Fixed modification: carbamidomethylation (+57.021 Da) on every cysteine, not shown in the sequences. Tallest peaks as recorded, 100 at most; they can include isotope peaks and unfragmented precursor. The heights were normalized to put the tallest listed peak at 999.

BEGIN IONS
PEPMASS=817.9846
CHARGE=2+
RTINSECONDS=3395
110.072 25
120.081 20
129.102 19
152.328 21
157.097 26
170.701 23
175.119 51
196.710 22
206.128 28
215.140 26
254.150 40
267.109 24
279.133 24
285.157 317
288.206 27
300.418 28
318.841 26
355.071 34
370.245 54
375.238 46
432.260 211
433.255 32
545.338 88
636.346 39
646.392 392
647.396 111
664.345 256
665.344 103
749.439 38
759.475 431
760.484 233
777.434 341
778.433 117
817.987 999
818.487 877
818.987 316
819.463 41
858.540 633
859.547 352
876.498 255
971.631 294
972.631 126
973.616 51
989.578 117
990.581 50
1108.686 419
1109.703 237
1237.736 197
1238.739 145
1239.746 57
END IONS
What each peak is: 175.119 = y1, 288.206 = y2, 375.238 = y3, 432.260 = y4, 545.338 = y5, 646.392 = y6, 759.475 = y7, 858.540 = y8, 971.631 = y9, 1108.686 = y10, 1237.736 = y11, 157.097 = b2, 285.157 = b3, 664.345 = b6, 777.434 = b7, 876.498 = b8, 989.578 = b9, 129.102 = a2, 636.346 = a6, 749.439 = a7, 817.987 = p(2+), 215.140 = int. IT, 267.109 = int. EH, 110.072 = immonium H, 647.396 = y6 iso1, 665.344 = b6 iso1, 760.484 = y7 iso1, 778.433 = b7 iso1, 818.487 = p(2+) iso1, 818.987 = p(2+) iso2, 859.547 = y8 iso1, 972.631 = y9 iso1, 990.581 = b9 iso1, 1238.739 = y11 iso1, 1239.746 = y11 iso2
ID: VGQIEHLVITLGSLR
Reliability: very high
Could also be: none
Modifications: none
Calculated mass: 1633.9515 Da
Intensity explained: 92%
Protein match: Nuclear receptor-interacting protein 3 (NRIP3, Q9NQ35)
Taxon: Homo sapiens
Measured neutral mass: 1633.955 Da
Residues the ladder does not order: V1-G2

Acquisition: The sample was prepared from Homo sapiens. Fragmented using HCD.